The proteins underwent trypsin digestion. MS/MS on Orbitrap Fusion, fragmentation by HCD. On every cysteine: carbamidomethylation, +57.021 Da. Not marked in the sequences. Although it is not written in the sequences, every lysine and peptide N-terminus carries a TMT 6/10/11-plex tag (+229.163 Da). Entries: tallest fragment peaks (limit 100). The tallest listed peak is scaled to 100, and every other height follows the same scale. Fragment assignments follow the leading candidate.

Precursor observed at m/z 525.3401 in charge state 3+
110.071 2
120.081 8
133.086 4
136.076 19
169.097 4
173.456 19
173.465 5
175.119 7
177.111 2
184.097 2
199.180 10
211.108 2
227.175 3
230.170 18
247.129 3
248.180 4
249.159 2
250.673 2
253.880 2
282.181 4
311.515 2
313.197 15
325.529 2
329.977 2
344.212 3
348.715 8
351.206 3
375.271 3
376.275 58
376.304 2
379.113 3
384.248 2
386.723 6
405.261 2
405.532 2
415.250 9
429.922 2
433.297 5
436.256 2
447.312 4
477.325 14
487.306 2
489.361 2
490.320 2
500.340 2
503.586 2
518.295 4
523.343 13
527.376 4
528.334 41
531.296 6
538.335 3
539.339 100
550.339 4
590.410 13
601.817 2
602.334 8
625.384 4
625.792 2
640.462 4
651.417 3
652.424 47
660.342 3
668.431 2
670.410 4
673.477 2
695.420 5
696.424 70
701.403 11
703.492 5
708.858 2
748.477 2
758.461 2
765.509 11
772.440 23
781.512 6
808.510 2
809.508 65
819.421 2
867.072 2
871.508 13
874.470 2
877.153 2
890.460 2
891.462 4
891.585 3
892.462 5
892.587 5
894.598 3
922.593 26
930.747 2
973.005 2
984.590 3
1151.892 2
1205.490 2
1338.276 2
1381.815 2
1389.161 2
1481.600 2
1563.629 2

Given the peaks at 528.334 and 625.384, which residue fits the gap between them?
gap=97.050; residue=proline (P); residue mass=97.053

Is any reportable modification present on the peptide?
No modification to report.

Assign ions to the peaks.
y1 376.275, y2 539.339, y3 652.424, y4 765.509, b1 344.212, b2 415.250, b3 528.334, b4 625.384, b5 696.424, b6 809.508, b7 922.593, y4-NH3 748.477, a3 500.340, a5 668.431, a6 781.512, a7 894.598, PA internal 169.097, LL-CO internal 199.180, LL internal 227.175, ALP internal 282.181, imm. Y 136.076, whole tag 230.170

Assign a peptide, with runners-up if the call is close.
NALPALLIYK
Confidence in the match: 0.99
Another precursor seems to contribute: SEGVVAVLLTK/3 at m/z 525.34, with y2 477.325, y3 590.410, b4 602.334, b5 701.403, y4 703.492, b6 772.440, b7 871.508, b8 984.590